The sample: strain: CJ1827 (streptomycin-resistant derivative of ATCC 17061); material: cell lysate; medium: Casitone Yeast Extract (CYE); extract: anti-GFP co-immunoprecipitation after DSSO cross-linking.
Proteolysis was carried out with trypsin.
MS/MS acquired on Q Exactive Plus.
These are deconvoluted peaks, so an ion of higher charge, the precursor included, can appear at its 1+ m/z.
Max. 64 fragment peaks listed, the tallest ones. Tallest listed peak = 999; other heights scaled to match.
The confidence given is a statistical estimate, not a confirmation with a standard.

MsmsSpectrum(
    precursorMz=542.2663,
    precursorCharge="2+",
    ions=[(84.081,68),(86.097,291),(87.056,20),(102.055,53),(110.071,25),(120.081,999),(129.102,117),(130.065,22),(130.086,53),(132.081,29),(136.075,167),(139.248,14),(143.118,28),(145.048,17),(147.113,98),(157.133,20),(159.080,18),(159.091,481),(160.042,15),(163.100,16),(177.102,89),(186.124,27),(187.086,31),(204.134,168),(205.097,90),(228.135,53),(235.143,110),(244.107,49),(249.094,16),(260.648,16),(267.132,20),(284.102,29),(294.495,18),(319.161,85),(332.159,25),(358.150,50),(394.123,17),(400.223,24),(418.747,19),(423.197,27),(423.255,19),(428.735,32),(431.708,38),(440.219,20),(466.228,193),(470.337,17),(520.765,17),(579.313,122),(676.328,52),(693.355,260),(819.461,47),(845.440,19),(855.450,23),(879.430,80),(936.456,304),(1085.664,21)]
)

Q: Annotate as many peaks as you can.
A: 147.11 -> y1 +K | 204.13 -> y2 +G | 319.16 -> y3 +D | 466.23 -> y4 +F | 579.31 -> y5 +L | 693.36 -> y6 +N | 879.43 -> y7 +W | 440.22 -> y7++ | 936.46 -> y8 +G | 205.10 -> b2 +FG | 129.10 -> y1-H2O | 130.09 -> y1-NH3 | 186.12 -> y2-H2O | 676.33 -> y6-NH3 | 431.71 -> y7-NH3++ | 187.09 -> b2-H2O | 177.10 -> a2 | 228.14 -> internal NL | 244.11 -> internal GW | 358.15 -> internal GWN | 84.08 -> Imm-K-NH3 | 86.10 -> Imm-L/I | 87.06 -> Imm-N | 120.08 -> Imm-F | 159.09 -> Imm-W

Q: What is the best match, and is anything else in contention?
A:
  FGWNLFDGK | high